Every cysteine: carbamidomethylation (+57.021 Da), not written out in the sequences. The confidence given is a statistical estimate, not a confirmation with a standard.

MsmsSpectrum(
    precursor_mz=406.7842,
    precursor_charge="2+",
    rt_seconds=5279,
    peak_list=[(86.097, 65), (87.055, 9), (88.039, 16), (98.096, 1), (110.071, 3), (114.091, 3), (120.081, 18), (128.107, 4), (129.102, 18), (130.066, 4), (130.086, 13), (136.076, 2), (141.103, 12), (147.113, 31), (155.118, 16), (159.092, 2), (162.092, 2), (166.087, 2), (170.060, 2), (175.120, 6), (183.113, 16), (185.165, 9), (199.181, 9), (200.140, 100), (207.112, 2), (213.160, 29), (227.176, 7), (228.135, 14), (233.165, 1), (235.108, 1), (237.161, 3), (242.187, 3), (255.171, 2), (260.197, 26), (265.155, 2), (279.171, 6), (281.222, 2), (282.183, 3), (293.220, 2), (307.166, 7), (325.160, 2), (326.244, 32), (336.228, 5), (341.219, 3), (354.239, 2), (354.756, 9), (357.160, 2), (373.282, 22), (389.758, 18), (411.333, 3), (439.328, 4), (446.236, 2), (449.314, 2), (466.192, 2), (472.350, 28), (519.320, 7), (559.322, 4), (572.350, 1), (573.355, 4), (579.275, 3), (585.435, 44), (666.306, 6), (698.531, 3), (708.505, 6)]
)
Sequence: NILVLIK
Probability: 98%
Calculated monoisotopic mass: 811.5531 Da
Explained intensity: 68%
Bond coverage: 5 of 6
Observed mass: 811.554 Da
Fragment ions: 86.097 = immonium L/I, 87.055 = a1+, 129.102 = y1-H2O+, 130.086 = y1-NH3+, 147.113 = y1+, 185.165 = int(LV-CO), 199.181 = int(IL-CO), 200.140 = a2+, 213.160 = int(LV), 227.176 = int(IL), 228.135 = b2+, 242.187 = y2-H2O+, 260.197 = y2+, 293.220 = y5++, 326.244 = int(ILV), 341.219 = b3+, 373.282 = y3+, 439.328 = int(ILVL), 472.350 = y4+, 585.435 = y5+

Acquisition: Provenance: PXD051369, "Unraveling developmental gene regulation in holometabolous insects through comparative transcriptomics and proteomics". The sample was sourced from Bombyx mori. Sample conditions: material: whole animal; time: pupa, day 3 post-pupation; stage: pupa. The sample was digested using trypsin. Fragment spectra were generated by HCD and measured on Orbitrap Exploris 480.